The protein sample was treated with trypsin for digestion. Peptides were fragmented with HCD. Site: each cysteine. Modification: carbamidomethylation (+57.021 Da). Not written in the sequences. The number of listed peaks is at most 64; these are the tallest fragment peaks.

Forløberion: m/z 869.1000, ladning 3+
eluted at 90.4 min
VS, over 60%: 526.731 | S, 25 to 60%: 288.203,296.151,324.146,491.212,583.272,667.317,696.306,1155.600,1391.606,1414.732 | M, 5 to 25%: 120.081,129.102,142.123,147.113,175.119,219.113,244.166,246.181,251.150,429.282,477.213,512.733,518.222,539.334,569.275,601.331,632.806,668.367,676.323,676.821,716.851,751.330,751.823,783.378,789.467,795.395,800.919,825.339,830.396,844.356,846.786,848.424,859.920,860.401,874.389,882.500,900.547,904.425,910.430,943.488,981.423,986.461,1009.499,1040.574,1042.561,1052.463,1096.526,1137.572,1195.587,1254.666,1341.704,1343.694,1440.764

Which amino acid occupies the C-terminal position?
Lysine, K.

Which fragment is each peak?
y(1) +K at 147.113, y(2) +V at 246.181, y(5) +GHV at 539.334, y(6) +E at 668.367, y(8) +TI at 882.500, y(10) +GT at 1040.574, y(11) +N[Deamidated] at 1155.600, y(12) +V at 1254.666, y(13) +S at 1341.704, y(14) +V at 1440.764, b(8) at 844.356, b(9) +H at 981.423, b(9)++ at 491.212, b(10) +A at 1052.463, b(10)++ at 526.731, b(11)++ +I at 583.272, b(12)++ +V at 632.806, b(13)++ +S at 676.323, b(15)++ +VN[Deamidated] at 783.378, y(1)-H2O at 129.102, b(10)-NH3++ at 518.222, b(13)-H2O++ at 667.317, b(14)-H2O++ at 716.851, b(18)-NH3++ at 904.425, immonium F at 120.081, b(13)++ isotope at 676.821

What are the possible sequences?
#1 FNSHESAAHAIVSVN[Deamidated]GTTIEGHVVK (almost certain)

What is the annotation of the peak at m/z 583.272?
The ion at m/z 583.272 is b(11)++, corresponding to the first 11 residues (FNSHESAAHAI), charge 2+.

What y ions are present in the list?
y1, y2, y5, y6, y8, y10, y11, y12, y13 and y14.